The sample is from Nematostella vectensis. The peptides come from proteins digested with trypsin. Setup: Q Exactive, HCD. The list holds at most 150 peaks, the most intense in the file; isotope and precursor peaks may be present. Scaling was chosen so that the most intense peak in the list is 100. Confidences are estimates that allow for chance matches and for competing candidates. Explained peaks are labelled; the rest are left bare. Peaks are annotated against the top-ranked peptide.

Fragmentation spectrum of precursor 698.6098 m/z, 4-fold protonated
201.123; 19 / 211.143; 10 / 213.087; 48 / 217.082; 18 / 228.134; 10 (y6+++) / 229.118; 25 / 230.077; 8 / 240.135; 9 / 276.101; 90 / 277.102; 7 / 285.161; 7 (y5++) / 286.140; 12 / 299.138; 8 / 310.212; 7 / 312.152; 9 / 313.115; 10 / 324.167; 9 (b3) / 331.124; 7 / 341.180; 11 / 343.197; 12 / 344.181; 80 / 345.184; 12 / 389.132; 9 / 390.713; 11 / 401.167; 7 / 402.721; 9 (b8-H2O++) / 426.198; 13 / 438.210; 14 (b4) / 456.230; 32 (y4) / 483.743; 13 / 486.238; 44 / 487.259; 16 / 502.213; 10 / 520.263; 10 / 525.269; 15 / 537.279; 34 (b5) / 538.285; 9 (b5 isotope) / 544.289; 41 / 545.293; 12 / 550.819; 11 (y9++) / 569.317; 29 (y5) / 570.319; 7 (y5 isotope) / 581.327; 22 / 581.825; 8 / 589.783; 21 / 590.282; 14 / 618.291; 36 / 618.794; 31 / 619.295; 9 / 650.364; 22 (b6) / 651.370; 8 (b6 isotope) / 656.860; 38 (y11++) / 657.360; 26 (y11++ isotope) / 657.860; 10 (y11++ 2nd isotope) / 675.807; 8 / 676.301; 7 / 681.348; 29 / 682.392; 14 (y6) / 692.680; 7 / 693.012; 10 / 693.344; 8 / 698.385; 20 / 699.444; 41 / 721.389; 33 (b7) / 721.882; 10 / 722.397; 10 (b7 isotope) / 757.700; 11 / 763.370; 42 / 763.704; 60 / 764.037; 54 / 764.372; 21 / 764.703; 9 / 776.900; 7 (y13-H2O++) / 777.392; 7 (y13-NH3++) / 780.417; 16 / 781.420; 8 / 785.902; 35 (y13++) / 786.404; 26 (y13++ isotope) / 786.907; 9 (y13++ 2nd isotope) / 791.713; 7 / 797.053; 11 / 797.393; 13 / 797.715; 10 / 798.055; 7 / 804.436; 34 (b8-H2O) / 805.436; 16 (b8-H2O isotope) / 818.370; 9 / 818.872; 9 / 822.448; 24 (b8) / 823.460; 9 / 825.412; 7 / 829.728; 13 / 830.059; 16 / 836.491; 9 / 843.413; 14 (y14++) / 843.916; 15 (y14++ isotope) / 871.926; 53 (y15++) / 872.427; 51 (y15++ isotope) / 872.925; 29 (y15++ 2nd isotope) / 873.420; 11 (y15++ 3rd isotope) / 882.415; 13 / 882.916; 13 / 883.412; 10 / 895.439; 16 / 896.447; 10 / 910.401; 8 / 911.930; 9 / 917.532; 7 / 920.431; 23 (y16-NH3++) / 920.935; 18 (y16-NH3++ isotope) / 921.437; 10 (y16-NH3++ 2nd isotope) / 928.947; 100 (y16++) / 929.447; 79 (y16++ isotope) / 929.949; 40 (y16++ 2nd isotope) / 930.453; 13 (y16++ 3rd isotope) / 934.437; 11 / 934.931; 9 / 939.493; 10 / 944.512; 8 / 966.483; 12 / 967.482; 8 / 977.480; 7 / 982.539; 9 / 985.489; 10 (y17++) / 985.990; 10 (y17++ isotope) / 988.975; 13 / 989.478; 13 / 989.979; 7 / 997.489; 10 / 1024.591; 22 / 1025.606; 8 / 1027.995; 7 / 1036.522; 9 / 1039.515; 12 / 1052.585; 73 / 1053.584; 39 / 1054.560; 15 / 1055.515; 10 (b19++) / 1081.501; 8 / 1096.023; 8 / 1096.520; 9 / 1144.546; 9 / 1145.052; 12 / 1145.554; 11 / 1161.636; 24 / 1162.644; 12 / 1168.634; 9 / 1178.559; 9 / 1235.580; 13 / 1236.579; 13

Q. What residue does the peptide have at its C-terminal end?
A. R, that is, arginine.

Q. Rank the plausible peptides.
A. SVHNVIATINGDEEPDRYVILGSHR - 99%

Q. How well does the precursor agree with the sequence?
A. Computed m/z 698.6085, giving +1.9 ppm error.

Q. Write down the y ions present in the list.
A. y4, y5, y6, y9, y11, y13, y14, y15, y16 and y17.